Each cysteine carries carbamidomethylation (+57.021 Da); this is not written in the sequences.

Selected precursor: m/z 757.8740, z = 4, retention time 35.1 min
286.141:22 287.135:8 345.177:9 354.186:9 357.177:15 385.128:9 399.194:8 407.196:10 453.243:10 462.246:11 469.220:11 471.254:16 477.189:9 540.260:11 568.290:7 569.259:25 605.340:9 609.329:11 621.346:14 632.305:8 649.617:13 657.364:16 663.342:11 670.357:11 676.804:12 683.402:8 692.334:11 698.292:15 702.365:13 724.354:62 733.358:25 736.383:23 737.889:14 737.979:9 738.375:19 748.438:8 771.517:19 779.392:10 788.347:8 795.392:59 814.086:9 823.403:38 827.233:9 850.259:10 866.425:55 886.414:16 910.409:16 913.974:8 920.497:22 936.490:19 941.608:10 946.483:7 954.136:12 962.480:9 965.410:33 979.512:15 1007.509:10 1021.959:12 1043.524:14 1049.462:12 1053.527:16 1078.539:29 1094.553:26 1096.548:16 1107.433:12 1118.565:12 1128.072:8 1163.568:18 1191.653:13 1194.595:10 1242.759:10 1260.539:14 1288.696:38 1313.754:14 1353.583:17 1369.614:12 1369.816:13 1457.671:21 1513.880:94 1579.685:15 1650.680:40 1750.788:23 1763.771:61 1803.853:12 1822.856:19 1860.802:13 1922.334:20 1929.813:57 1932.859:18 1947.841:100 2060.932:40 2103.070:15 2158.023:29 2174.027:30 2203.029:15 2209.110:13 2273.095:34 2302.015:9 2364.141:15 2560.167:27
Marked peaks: 823.403: y7; 2273.095: y21; 2174.027: y20; 1094.553: y10; 736.383: y6; 1750.788: b17; 286.141: b3; 738.375: b8-H2O; 936.490: y8; 1163.568: y22-H2O++; 357.177: b4; 621.346: y5; 2209.110: y21-CH4SO; 1803.853: b18-H2O
Top hit: VADALTNAVAHVDDM(+15.99)PNALSALSDLHAH(+15.99)K
Estimated confidence: 15%
Other candidates: VADALTNAVAHVDDM(+15.99)PNALSALSDLH(+15.99)AHK (confidence 15%); something unlisted (confidence 70%)
Precursor neutral mass: 3027.467 Da

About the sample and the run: Taxon: Homo sapiens. Proteolytic enzyme: trypsin. What were the spectra measured on? maXis.